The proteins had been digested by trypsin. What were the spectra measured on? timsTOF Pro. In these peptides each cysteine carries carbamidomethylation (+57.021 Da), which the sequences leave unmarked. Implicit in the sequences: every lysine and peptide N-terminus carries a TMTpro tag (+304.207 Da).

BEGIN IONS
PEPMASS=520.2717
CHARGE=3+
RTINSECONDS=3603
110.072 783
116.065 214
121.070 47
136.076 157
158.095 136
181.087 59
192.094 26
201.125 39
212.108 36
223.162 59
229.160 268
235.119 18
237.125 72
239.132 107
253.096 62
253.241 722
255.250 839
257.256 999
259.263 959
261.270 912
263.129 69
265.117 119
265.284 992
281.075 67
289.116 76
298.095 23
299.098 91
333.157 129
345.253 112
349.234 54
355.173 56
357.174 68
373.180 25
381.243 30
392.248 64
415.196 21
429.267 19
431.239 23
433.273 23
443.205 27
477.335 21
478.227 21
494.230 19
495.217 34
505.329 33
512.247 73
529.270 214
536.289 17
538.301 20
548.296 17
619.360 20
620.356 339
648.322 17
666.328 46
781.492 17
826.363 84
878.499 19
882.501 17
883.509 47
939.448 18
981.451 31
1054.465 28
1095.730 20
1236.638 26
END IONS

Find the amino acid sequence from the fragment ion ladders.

The precursor ion (m/z 520.2717, charge 3+) has a neutral mass of 1557.793 Da.

Starting from water plus a proton (19.018), the y series reads from the C-terminus:
y? 529.270: +510.252 = an unassigned stretch
y? 666.328: +137.058 = H
y? 826.363: +160.035 = C(+57.02)
y? 939.448: +113.085 = L/I
y? 1054.465: +115.017 = D
Intact peptide (MH+) less the final y ion: 504.34 = a gap consistent with L/I + S, or T + V, after taking off the terminal +304.21

b fragments, read from the N-terminus, starting with one proton (1.007):
b1 392.248: +391.241 = S with the terminal +304.21
b2 505.329: +113.081 = L/I
b3 620.356: +115.027 = D

From these steps alone: SLDLCH<gap 510.252>. I and L are not distinguished.

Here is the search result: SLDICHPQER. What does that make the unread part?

510.252 Da is PQER, whose residues add up to 510.255.
Total: 1557.789 Da calculated, 1557.793 Da from the precursor.

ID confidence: 0.99
Fragment ions: 110.072: immonium H | 158.095: y1-NH3 | 392.248: b1 | 415.196: y3-NH3 | 477.335: a2 | 505.329: b2 | 512.247: y4-NH3 | 529.270: y4 | 620.356: b3 | 648.322: y5-H2O | 666.328: y5 | 826.363: y6 | 939.448: y7 | 1054.465: y8